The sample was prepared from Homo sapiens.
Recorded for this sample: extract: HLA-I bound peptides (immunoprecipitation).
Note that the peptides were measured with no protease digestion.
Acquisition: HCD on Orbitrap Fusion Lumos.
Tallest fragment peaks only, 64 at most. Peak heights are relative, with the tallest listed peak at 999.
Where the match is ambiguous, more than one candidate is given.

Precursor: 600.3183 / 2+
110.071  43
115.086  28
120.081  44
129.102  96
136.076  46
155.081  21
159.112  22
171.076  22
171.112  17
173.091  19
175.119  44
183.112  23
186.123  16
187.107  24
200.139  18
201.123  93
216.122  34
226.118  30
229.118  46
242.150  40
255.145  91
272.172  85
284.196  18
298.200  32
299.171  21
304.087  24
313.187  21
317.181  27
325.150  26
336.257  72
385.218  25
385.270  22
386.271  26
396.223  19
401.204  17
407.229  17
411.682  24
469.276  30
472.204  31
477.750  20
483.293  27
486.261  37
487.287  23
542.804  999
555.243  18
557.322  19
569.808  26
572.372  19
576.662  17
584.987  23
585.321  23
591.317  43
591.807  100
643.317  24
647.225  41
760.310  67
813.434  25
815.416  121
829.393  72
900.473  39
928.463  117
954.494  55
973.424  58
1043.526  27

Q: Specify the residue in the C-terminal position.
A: Arginine, symbol R.

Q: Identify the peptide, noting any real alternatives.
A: DLRGSNWVPR [99%]

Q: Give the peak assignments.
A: y1 = 175.119; a2 = 201.123; b2 = 229.118; y2-NH3 = 255.145; y2 = 272.172; b3 = 385.218; y8-NH3++ = 477.750; y8++ = 486.261; y9++ = 542.804; y4 = 557.322; p-H2O++ = 591.317; p-NH3++ = 591.807; b6 = 643.317; y7 = 815.416; b7 = 829.393; a8 = 900.473; b8 = 928.463; y8-NH3 = 954.494

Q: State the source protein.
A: Eukaryotic translation initiation factor 4 gamma 1 (EIF4G1, Q04637), residues 984 to 993.

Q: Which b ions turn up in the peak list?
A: b2, b3, b6, b7 and b8.

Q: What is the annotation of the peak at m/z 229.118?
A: The annotation at m/z 229.118 is b2, which stands for the first 2 residues (DL), charge 1+.